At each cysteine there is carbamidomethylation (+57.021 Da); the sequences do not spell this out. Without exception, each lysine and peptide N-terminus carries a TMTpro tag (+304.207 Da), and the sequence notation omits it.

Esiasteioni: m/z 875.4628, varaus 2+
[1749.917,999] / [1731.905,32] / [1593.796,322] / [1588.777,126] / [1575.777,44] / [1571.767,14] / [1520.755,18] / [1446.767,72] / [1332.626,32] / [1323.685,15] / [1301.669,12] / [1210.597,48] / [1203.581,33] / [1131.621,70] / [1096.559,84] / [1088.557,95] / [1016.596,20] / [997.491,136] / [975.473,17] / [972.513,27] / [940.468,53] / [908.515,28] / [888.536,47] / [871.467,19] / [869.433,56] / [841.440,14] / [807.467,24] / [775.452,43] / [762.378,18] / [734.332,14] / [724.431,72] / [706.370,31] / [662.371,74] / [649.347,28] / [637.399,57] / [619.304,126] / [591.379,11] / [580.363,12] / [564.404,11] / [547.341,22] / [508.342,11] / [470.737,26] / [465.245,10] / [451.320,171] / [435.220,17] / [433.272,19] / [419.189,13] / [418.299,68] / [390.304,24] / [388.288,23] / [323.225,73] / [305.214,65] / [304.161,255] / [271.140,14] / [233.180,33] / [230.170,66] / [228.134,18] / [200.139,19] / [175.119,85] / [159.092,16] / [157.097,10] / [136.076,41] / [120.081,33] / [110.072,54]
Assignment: LEDLLQDSLDER 99%
Calculated monoisotopic mass: 1748.9117 Da
Intensity explained: 53%
Bond coverage: 10 of 11
Source protein: Plectin isoform X1 (LOC103048428, A0A9F3QTW4)
Location: 760-771
Protein's organism: Python bivittatus
Measured neutral mass: 1748.911 Da
Fragment assignments: [(175.119, "y1"), (304.161, "y2"), (419.189, "y3"), (619.304, "y5"), (734.332, "y6"), (975.473, "y8"), (1088.557, "y9"), (1203.581, "y10"), (1332.626, "y11"), (418.299, "b1"), (547.341, "b2"), (662.371, "b3"), (775.452, "b4"), (888.536, "b5"), (1016.596, "b6"), (1131.621, "b7"), (1446.767, "b10"), (390.304, "a1"), (1749.917, "prec"), (305.214, "tag ion")]

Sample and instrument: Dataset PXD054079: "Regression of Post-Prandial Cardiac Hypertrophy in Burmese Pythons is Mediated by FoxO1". This one is from Python bivittatus. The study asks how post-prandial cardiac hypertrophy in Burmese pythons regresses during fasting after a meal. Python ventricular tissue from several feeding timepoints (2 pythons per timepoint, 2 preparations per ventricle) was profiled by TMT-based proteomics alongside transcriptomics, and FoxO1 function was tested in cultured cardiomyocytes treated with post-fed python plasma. The sample: material: heart ventricle tissue; mixed: pooled feeding timepoints (TMT multiplex). The peptides come from proteins digested with trypsin. Which instrument? Q Exactive HF-X. Processing: isotope clusters collapsed and converted to charge 1; other peaks left as measured.